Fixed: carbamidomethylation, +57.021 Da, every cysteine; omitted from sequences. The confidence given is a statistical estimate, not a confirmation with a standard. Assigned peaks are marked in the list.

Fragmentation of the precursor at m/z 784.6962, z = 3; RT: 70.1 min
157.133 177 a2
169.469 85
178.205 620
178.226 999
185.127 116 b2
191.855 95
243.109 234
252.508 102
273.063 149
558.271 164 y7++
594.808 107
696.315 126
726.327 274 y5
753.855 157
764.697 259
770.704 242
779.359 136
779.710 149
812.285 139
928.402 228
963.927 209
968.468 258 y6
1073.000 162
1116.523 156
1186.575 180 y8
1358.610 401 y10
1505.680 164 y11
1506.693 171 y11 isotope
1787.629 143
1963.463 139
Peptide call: LANQAADYFGDAFK[GG]QCQYK [0.90]
Modified residues: a diglycine remnant of ubiquitin on K14
Elemental formula: C104H150N28O33S
Theoretical neutral mass: 2351.0641 Da
Precursor error: +1.1 ppm
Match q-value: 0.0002
Protein match: Programmed cell death 6-interacting protein (PDCD6IP, Q8WUM4)
Residues: 216-234
Species: Homo sapiens
Order not fixed by the main ion series: L1-A2, N3-Y8, G10-D11, Q15-K19

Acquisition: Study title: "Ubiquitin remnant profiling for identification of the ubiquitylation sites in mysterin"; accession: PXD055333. Species sampled: Homo sapiens. Recorded for this sample: strain: HEK293T; material: cells; genotype: mysterin RING finger and RZ finger mutant (H4014N/H4509A) overexpression; extract: K-ε-GG ubiquitin remnant peptide enrichment. Proteolysis: trypsin. Acquired on Orbitrap Fusion Lumos with HCD.